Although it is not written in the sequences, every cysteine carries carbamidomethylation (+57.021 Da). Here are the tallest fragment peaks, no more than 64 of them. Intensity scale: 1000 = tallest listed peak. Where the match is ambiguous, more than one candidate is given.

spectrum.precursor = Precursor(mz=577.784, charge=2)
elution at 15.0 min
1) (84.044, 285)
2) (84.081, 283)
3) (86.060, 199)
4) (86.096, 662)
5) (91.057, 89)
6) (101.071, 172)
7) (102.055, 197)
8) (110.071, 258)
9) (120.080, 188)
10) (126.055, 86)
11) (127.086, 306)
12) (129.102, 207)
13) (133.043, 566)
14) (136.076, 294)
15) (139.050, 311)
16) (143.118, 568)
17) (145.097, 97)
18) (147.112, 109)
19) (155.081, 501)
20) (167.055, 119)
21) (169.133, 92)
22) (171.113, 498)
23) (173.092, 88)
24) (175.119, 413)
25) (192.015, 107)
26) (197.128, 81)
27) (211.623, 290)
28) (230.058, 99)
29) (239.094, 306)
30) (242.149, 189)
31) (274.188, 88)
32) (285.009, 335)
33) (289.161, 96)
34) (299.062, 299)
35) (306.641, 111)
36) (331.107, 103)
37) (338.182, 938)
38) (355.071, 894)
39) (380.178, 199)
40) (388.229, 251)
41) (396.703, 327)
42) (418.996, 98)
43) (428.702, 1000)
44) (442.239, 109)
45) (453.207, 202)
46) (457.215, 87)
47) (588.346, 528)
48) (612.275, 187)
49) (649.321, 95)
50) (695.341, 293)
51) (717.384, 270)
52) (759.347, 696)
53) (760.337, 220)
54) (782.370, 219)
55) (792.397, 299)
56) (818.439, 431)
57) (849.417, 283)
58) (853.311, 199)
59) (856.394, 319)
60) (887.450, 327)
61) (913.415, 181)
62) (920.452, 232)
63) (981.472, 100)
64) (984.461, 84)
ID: ALGHPEPDYR
Match confidence: very likely, 90%
Formula: C51H75N15O16
Monoisotopic mass: 1153.5516 Da
Matched intensity: 21%
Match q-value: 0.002
From protein: Cell adhesion molecule DSCAM (DSCAM, O60469)
Location: 248-257
Matched peaks: immonium E-H2O = 84.04; immonium L/I = 86.10; immonium E = 102.06; immonium H = 110.07; immonium Y = 136.08; y1 = 175.12; b3 = 242.15; y2 = 338.18; y3 = 453.21; y7 2+ = 457.22; y7 = 913.42

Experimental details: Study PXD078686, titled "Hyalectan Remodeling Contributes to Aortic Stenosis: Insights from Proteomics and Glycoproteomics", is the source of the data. The sample was obtained from Homo sapiens. The sample: material: aortic valve leaflet; extract: 4 M guanidine hydrochloride extract (core matrisome), deglycosylated. Peptides were generated by digestion with trypsin. Spectra were recorded on Q Exactive HF using HCD fragmentation.